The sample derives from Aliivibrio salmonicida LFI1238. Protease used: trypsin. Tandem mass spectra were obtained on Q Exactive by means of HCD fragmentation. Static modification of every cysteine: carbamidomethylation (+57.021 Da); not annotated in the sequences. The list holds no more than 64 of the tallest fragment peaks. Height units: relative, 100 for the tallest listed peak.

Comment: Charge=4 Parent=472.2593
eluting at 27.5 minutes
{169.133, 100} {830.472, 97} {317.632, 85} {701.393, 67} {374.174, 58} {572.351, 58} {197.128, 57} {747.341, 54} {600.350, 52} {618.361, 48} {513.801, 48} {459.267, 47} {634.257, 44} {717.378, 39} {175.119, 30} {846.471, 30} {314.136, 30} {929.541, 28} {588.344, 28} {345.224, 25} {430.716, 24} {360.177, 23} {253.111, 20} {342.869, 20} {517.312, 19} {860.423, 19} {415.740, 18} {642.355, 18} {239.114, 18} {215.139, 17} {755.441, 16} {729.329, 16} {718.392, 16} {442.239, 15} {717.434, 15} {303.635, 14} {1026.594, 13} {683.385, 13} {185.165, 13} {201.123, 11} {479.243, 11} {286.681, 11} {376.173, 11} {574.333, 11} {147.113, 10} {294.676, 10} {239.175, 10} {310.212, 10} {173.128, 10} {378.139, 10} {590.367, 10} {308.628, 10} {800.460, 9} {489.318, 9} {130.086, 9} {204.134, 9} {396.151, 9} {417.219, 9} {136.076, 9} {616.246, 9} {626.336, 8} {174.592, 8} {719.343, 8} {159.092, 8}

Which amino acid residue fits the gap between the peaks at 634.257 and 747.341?
The gap equals 113.084 and corresponds to leucine or isoleucine (L/I), which has a residue mass of 113.084.

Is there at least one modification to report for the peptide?
No reportable modification.

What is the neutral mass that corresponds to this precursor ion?
From (m/z − 1.00728) × 4 we get 1885.008 Da.

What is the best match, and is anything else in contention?
HTHEELIPVLEDRLKG (confidence 99%)

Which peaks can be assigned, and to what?
internal PV-CO at 169.133, y7 at 830.472, b5^2 at 317.632, b6^2 at 374.174, internal PV at 197.128, b6 at 747.341, y9^2 at 513.801, b5 at 634.257, y8 at 929.541, y5 at 588.344, b7^2 at 430.716, b4^2 at 253.111, y9^3 at 342.869, b7 at 860.423, y7^2 at 415.740, b2 at 239.114, b6-H2O at 729.329, y9 at 1026.594, b8^2 at 479.243, b3 at 376.173, y5^2 at 294.676, internal IPV at 310.212, internal HEE-H2O at 378.139, b5-H2O^2 at 308.628, y2 at 204.134, internal HEE at 396.151, b5-H2O at 616.246, a6 at 719.343

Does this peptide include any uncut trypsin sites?
2, located after R13 and K15.